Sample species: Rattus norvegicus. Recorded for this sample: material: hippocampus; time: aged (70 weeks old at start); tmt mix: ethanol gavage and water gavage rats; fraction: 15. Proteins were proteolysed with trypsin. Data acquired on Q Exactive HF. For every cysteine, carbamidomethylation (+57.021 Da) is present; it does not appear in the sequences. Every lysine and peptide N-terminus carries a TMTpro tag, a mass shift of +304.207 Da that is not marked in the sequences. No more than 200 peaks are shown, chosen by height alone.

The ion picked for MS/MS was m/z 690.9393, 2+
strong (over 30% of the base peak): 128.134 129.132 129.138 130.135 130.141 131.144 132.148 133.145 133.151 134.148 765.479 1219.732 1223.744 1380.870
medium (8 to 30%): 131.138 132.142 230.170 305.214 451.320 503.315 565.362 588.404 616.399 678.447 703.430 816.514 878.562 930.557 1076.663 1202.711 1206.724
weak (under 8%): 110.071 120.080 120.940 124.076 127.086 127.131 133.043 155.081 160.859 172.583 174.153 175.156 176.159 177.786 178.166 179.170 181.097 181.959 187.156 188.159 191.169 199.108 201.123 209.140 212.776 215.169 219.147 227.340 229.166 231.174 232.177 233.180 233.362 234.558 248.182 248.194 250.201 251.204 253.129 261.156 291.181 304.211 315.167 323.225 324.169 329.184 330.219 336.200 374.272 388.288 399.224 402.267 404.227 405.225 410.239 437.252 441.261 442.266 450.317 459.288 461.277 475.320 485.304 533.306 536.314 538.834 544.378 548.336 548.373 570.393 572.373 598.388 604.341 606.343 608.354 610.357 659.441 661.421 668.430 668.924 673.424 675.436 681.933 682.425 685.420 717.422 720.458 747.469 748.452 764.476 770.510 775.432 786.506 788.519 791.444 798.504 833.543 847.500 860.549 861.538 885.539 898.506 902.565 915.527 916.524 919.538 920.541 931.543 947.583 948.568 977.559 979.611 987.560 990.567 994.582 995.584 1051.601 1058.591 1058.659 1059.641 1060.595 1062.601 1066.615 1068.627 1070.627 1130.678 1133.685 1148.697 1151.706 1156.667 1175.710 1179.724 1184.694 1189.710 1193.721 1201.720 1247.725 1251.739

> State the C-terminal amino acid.
Lysine (K)

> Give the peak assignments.
tag reporter = 127.131, tag reporter = 128.134, tag reporter = 129.132, tag reporter = 129.138, tag reporter = 130.135, tag reporter = 130.141, tag reporter = 131.138, tag reporter = 131.144, tag reporter = 132.142, tag reporter = 132.148, tag reporter = 133.145, tag reporter = 133.151, tag reporter = 134.148, intact tag = 305.214, int. SIN = 315.167, a1+ = 374.272, b1+ = 402.267, y1+ = 451.320, a2+ = 475.320, b2-H2O+ = 485.304, b2+ = 503.315, y2-NH3+ = 548.336, y2+ = 565.362, a3+ = 588.404, b3-H2O+ = 598.388, b3+ = 616.399, y3-NH3+ = 661.421, a4+ = 675.436, y3+ = 678.447, p-H2O++ = 681.933, p-NH3++ = 682.425, b4-H2O+ = 685.420, b4+ = 703.430, y4-H2O+ = 747.469, y4-NH3+ = 748.452, y4+ = 765.479, a5+ = 788.519, b5-H2O+ = 798.504, b5+ = 816.514, y5-H2O+ = 860.549, y5-NH3+ = 861.538, y5+ = 878.562, a6+ = 902.565, b6+ = 930.557, y6+ = 979.611, p+ = 1380.870

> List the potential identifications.
PTISINK [99%]